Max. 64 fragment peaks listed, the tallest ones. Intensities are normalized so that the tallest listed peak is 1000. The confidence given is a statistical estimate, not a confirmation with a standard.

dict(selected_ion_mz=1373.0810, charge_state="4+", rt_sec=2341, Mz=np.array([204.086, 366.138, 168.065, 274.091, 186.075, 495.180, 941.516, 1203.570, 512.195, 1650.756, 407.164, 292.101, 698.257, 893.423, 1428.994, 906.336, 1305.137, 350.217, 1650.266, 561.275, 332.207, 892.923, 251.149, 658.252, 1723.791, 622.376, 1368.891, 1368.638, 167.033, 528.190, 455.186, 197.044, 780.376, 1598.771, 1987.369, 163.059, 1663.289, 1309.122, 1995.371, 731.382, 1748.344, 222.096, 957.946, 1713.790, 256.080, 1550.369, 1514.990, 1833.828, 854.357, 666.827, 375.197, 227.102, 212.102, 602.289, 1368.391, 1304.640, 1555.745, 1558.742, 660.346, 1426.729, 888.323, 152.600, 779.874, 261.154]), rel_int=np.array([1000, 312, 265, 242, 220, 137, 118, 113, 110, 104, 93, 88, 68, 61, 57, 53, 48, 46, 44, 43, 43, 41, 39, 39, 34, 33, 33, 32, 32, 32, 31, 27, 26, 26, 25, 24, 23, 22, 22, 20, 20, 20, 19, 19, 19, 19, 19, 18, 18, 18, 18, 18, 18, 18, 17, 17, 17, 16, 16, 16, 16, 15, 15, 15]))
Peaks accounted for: none made
Top candidate: unidentified
Neutral mass: 5488.295 Da

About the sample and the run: Digestion of the proteins employed trypsin. Fragmentation | HCD.